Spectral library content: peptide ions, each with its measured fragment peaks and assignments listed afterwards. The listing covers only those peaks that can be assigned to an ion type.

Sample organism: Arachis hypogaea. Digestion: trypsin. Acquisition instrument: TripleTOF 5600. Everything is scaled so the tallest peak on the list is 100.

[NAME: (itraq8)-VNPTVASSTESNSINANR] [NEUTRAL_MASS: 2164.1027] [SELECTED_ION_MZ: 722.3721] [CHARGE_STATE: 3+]
[175.120]=35 y1
[474.235]=20 y4
[490.337]=47 a2
[518.334]=100 b2
[587.323]=20 y5
[674.359]=60 y6
[698.409]=45 b4-H2O
[716.422]=20 b4
[815.493]=55 b5
[886.517]=25 b6
[987.452]=25 y9-NH3
[1105.528]=48 y10
[1279.572]=30 y12
[1350.600]=32 y13
Match probability: 0.99

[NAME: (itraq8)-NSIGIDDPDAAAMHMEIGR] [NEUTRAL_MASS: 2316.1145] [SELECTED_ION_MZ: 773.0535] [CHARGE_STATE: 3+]
[110.072]=53 imm. H
[175.119]=27 y1
[185.094]=22 int. DP-CO
[213.088]=75 int. DP
[215.116]=15 y2-NH3
[284.125]=32 int. PDA
[305.214]=21 intact tag
[340.144]=16 int. AMH
[345.225]=54 y3
[355.162]=30 int. PDAA
[371.694]=23 y6(2+)
[400.149]=15 int. MHM
[419.252]=75 b1
[474.262]=40 y4
[478.290]=22 a2
[488.275]=38 b2-H2O
[506.289]=67 b2
[591.378]=29 a3
[601.362]=33 b3-H2O
[605.304]=56 y5
[619.370]=46 b3
[676.388]=100 b4
[725.331]=17 y6-NH3
[742.373]=78 y6
[789.488]=33 b5
[873.391]=78 y7
[904.510]=38 b6
[944.446]=22 y8
[1001.513]=14 b7-H2O
[1015.479]=48 y9
[1019.519]=90 b7
[1086.519]=56 y10
[1231.606]=22 b9
[1298.600]=20 y12
Match probability: 0.99